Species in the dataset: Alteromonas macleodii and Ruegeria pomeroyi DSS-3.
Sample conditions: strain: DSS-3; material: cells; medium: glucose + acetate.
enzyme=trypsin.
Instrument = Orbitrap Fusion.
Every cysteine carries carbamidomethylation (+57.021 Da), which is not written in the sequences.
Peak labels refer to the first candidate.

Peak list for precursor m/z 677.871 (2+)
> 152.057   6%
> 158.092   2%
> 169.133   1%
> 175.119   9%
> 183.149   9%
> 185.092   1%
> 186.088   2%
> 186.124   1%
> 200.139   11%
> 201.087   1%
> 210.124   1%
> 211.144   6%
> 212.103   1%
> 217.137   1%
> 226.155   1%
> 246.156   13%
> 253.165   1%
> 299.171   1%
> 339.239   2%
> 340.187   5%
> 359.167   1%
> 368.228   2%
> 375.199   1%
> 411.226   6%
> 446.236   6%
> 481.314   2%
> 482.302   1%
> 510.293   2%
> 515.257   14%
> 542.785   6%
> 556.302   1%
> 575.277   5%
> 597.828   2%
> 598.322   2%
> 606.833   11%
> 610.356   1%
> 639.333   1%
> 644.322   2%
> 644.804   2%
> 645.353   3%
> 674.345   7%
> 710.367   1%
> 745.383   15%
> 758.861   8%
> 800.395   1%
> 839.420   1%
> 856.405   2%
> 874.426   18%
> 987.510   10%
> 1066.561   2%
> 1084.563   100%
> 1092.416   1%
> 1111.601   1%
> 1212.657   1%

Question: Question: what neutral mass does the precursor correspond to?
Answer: Neutral mass = 2 × (m/z − 1.00728) = 1353.727 Da.

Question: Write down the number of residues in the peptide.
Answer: Residue count: 13.

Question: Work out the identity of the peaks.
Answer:
175.119,y1
246.156,y2
375.199,y3
446.236,y4
575.277,y5
674.345,y6
745.383,y7
874.426,y8
987.510,y9
1084.563,y10
542.785,y10 2+
1212.657,y11
606.833,y11 2+
368.228,b4
481.314,b5
610.356,b6
158.092,y1-NH3
1066.561,y10-H2O
597.828,y11-H2O 2+
598.322,y11-NH3 2+
253.165,b3-H2O
183.149,PL-CO internal
200.139,AK internal
201.087,EA internal
211.144,PL internal
226.155,KP internal
339.239,KPL internal
340.187,PLE internal
411.226,PLEA internal
510.293,PLEAV internal
639.333,PLEAVE internal

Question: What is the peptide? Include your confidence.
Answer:
- AAKPLEAVEAEAR 99%